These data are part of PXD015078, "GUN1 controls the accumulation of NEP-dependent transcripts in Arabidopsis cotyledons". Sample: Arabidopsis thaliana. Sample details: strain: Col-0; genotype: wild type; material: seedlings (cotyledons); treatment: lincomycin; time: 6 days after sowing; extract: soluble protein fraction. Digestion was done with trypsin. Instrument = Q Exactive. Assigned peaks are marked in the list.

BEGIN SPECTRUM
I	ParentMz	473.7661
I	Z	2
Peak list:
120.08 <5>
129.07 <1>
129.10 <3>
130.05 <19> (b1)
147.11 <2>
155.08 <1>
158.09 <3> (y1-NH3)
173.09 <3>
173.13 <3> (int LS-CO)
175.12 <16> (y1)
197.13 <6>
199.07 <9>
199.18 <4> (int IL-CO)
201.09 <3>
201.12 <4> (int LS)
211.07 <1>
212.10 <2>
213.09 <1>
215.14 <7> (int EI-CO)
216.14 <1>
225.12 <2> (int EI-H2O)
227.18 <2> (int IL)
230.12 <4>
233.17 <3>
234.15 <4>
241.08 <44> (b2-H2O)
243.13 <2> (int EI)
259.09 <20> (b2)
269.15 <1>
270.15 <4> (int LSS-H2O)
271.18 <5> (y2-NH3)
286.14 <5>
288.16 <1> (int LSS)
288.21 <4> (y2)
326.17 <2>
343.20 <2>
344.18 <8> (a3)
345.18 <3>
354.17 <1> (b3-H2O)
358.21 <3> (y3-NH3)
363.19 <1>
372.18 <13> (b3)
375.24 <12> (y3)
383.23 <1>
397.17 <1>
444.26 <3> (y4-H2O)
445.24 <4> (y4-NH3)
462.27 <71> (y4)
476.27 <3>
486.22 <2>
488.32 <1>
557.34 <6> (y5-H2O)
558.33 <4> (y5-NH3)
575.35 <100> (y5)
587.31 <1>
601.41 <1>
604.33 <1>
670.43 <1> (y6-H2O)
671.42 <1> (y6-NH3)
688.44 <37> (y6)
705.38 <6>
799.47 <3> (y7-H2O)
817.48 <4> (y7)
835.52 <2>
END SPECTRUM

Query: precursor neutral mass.
945.518 Da; that is (m/z − 1.00728) times 2.

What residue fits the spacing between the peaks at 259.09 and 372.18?
Here the gap is 113.09, a match for leucine or isoleucine (L/I) with its residue mass of 113.08.

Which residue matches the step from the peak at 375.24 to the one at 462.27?
The observed gap, 87.03, agrees with the residue mass of serine (S), 87.03.

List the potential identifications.
(+42.01)-SEILSSLR
Chance of being right: 99%

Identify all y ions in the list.
y1, y2, y3, y4, y5, y6 and y7.

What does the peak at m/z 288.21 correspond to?
m/z 288.21 is identified as y2, representing the last 2 residues (LR), charge 1+.

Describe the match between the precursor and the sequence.
Calculation gives m/z 473.7638, hence an error of +4.8 ppm.